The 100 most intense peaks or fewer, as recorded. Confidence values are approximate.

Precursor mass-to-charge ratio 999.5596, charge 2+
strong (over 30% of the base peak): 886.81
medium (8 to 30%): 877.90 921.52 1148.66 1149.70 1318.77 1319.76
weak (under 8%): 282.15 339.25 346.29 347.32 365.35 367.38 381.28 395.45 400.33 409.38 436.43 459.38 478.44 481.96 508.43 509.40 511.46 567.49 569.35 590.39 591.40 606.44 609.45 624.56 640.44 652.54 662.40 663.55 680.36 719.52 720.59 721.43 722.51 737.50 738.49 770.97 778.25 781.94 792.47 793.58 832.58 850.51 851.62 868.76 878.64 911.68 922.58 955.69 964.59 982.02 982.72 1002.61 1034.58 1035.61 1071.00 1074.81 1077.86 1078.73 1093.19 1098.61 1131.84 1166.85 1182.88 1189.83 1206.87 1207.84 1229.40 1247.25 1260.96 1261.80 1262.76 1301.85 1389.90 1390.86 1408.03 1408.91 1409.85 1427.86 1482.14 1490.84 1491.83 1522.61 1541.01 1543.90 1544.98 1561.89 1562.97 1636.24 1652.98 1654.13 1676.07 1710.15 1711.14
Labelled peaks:
m/z 346.29: y4
m/z 590.39: y6 +MI
m/z 721.43: y7 +M
m/z 792.47: y8 +A
m/z 921.52: y9 +E
m/z 1034.58: y10 +I
m/z 1148.66: y11 +N
m/z 1261.80: y12 +I
m/z 1318.77: y13 +G
m/z 1389.90: y14 +A
m/z 1490.84: y15 +T
m/z 1561.89: y16 +A
m/z 886.81: y18(2+) +PI
m/z 680.36: b7
m/z 737.50: b8 +G
m/z 850.51: b9 +I
m/z 964.59: b10 +N
m/z 1408.91: b14
m/z 1652.98: b16 +MI
m/z 591.40: b6-H2O
m/z 662.40: b7-H2O
m/z 719.52: b8-H2O
m/z 1390.86: b14-H2O
m/z 877.90: y18-H2O(2+) or y18-NH3(2+)
m/z 663.55: b7-H2O 13C
m/z 720.59: b8-H2O 13C
m/z 793.58: y8 13C
m/z 922.58: y9 13C
m/z 1035.61: y10 13C
m/z 1149.70: y11 13C
m/z 1262.76: y12 13C
m/z 1319.76: y13 13C
m/z 1409.85: b14 13C
m/z 1491.83: y15 13C
m/z 1654.13: b16 13C
Shortlist:
1) LLPIATAGINIEAMMIGAAK - high, 99%
Modified residues: none | Chemical formula: C89H156N22O25S2 | Theoretical neutral mass: 1997.1053 Da | Share of listed intensity explained: 78% | Bonds covered: 13 of 19 | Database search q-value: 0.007 | Organism: Staphylococcus aureus | Precursor neutral mass: 1997.105 Da

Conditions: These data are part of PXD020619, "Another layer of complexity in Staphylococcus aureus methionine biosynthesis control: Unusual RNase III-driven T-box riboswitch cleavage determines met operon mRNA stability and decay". The biological source of the sample is Staphylococcus aureus subsp. aureus str. Newman. The sample: strain: Newman; material: cells; medium: chemically defined medium without methionine; treatment: methionine addition after methionine deprivation; dose: 10 mM methionine. The proteins had been digested by trypsin. Fragments were measured at unit resolution, so match them within 0.5 m/z.